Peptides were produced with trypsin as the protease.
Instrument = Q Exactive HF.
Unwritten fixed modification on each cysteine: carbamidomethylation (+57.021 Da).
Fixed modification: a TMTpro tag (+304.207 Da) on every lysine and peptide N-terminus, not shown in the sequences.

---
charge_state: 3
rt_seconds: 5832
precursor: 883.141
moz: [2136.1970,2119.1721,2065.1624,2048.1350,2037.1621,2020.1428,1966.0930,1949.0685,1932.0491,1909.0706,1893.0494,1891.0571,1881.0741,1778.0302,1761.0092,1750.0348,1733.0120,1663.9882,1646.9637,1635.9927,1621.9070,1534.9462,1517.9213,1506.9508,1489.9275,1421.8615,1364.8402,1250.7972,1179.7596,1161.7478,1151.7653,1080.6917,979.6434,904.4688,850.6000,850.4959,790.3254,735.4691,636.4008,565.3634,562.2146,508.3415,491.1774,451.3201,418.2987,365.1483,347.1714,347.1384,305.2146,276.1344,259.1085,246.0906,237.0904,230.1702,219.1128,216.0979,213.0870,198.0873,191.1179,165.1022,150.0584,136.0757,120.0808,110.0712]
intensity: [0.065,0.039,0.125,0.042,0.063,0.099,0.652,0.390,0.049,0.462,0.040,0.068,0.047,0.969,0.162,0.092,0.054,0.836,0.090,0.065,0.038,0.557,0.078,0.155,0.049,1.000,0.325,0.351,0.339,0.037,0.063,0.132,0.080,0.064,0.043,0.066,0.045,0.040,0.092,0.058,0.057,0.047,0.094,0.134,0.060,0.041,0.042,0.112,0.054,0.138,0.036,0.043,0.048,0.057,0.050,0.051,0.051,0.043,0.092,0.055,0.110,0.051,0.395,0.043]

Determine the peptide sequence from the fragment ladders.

The neutral mass calculated from the precursor m/z 883.141 and charge 3+ is 2646.401 Da.

y series, reading in from the C-terminus, initial value water plus a proton (19.018):
y1 150.0584: +131.0406 = M
y2 237.0904: +87.0320 = S
y3 365.1483: +128.0579 = Q
From: last y ion; to: whole peptide (MH+); difference: 2282.26 = residues left unassigned

Take a proton (1.007) as the start and read the b series from the N-terminus:
b1 418.2987: +417.2914 = L/I with the terminal +304.21
b2 850.6000: +432.3013 = K(+304.21)
b3 979.6434: +129.0434 = E
b4 1080.6917: +101.0483 = T
b5 1179.7596: +99.0679 = V
b6 1250.7972: +71.0376 = A
b7 1364.8402: +114.0430 = N
b8 1421.8615: +57.0213 = G
b9 1534.9462: +113.0847 = L/I
b10 1663.9882: +129.0420 = E
b11 1778.0302: +114.0420 = N
b12 1909.0706: +131.0404 = M
b13 1966.0930: +57.0224 = G
b14 2065.1624: +99.0694 = V
b15 2136.1970: +71.0346 = A

Joining the ladders at b 2136.1970 and y 365.1483: 147.07 = F

Matched to IKETVANGLENMGVAFQSM, 2646.401 Da calc. The masses do not tell L from I, so that choice is not read from the ladders.

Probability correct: 99%
Interpreted peaks:
150.0584	y1
237.0904	y2
365.1483	y3
418.2987	b1
850.6000	b2
979.6434	b3
1080.6917	b4
1179.7596	b5
1250.7972	b6
1364.8402	b7
1421.8615	b8
1534.9462	b9
1663.9882	b10
1778.0302	b11
1909.0706	b12
1966.0930	b13
2065.1624	b14
2136.1970	b15
347.1384	y3-H2O
1161.7478	b5-H2O
1517.9213	b9-NH3
1646.9637	b10-NH3
1761.0092	b11-NH3
1891.0571	b12-H2O
1949.0685	b13-NH3
2048.1350	b14-NH3
2119.1721	b15-NH3
1151.7653	a5
1506.9508	a9
1635.9927	a10
1750.0348	a11
1881.0741	a12
2037.1621	a14
191.1179	int. AF-CO
198.0873	int. QS-H2O
216.0979	int. QS
219.1128	int. AF
246.0906	int. NM
276.1344	int. FQ
347.1714	int. AFQ
120.0808	immonium F
305.2146	cleaved tag